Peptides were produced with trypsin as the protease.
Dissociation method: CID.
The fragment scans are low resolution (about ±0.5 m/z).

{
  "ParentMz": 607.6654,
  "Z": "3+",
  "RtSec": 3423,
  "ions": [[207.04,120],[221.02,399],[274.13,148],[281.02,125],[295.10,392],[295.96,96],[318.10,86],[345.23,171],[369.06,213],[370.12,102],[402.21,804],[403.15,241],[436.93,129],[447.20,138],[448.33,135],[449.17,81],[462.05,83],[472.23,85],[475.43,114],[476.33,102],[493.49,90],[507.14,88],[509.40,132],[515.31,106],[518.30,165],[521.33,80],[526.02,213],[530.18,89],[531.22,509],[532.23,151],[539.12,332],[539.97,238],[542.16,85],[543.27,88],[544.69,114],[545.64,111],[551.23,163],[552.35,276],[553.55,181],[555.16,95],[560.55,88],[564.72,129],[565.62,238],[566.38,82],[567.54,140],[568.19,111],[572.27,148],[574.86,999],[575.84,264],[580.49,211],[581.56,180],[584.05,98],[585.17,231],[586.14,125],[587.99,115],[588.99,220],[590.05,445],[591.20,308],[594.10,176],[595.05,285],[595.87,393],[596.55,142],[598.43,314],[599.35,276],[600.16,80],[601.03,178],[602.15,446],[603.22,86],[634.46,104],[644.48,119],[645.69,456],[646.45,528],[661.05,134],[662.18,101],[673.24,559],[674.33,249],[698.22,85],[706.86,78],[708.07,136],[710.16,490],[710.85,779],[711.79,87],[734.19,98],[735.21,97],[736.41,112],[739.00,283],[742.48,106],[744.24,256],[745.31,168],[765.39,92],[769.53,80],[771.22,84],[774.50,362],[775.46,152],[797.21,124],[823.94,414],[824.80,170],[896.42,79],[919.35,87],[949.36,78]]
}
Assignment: IAHLQAMLAQAAAEGAVR
Probability: 99%
Alternative assignments: n/a
Mods: none; Elemental formula: C78H133N25O23S; Share of listed intensity explained: 37%; Observed mass: 1819.974 Da
Peaks accounted for: 274.13 = y2, 345.23 = y3, 402.21 = y4, 531.22 = y5, 602.15 = y6, 673.24 = y7, 744.24 = y8, 472.23 = y10^2, 949.36 = b9, 475.43 = b9^2, 539.12 = b10^2, 574.86 = b11^2, 645.69 = b13^2, 710.85 = b14^2, 739.00 = b15^2, 774.50 = b16^2, 823.94 = b17^2, 403.15 = y4 M+1, 532.23 = y5 M+1, 603.22 = y6 M+1, 674.33 = y7 M+1